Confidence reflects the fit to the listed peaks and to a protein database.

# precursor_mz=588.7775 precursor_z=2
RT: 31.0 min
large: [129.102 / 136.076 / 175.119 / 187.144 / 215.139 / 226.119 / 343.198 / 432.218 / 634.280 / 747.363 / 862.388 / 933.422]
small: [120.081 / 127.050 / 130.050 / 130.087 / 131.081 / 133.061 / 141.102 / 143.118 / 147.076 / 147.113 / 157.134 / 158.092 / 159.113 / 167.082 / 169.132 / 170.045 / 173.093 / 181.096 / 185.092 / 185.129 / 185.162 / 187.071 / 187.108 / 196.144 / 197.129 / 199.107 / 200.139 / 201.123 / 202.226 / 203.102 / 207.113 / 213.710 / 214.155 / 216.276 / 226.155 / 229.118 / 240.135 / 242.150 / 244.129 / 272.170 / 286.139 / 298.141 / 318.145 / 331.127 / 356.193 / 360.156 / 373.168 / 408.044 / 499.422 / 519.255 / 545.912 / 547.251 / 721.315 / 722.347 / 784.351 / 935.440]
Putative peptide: GSVADLSDQER
Posterior probability: 0.99
PTMs: none; Molecular formula: C46H77N15O21; Monoisotopic mass: 1175.5418 Da; Precursor mass error: -1.2 ppm; Share of listed intensity explained: 30%; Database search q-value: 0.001; Specificity: one end was not made by the enzyme; Stretches of unproven order: G1-V3, Q9-E10
Marked peaks: 175.119 -> y1 +R, 432.218 -> y3 +QE, 547.251 -> y4 +D, 634.280 -> y5 +S, 747.363 -> y6 +L, 862.388 -> y7 +D, 933.422 -> y8 +A, 244.129 -> b3 +GSV, 158.092 -> y1-NH3, 127.050 -> b2-H2O, 226.119 -> b3-H2O, 286.139 -> internal VAD, 331.127 -> internal SDQ

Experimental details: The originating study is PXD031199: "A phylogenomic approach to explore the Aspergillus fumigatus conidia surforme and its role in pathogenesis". Experimental condition: material: conidial surface peptides (trypsin shaving); medium: potato dextrose agar. Protease for the digest: trypsin. The mass spectrometer used for acquisition was Q Exactive HF.